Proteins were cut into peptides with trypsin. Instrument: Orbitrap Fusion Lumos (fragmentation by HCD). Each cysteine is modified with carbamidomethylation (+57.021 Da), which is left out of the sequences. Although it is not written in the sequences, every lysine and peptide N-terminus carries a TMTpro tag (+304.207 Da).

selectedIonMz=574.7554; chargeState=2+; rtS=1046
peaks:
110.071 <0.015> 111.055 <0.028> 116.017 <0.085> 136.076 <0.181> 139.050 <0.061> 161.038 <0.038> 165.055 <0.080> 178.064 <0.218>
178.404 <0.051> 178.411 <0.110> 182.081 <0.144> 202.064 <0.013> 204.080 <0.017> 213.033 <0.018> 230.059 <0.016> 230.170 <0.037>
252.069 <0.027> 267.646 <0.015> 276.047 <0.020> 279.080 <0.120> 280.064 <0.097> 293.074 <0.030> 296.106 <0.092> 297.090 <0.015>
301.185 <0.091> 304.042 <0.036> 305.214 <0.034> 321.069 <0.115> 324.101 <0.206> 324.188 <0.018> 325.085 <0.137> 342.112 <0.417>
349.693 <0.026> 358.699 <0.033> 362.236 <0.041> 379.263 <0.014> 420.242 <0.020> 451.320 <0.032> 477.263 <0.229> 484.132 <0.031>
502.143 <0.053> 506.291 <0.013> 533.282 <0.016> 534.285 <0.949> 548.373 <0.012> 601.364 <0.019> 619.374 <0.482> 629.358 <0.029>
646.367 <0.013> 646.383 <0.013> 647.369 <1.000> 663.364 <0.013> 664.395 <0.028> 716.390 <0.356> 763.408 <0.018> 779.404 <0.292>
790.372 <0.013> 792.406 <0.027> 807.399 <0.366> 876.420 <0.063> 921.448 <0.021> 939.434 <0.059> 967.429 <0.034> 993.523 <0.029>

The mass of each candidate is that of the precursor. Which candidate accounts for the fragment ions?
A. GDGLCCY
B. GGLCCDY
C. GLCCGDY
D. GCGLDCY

Answer: A (GDGLCCY). Count of matched b and y ions: 9 for A, 3 for B, 3 for C and 5 for D.

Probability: 99%
Peaks accounted for: 136.08 is Imm-Y, 182.08 is y1, 293.07 is internal CC-28, 305.21 is intact tag, 321.07 is internal CC, 324.10 is y2-18, 342.11 is y2, 362.24 is b1, 477.26 is b2, 484.13 is y3-18, 502.14 is y3, 506.29 is a3, 534.29 is b3, 619.37 is a4, 629.36 is b4-18, 647.37 is b4, 779.40 is a5, 807.40 is b5, 939.43 is a6, 967.43 is b6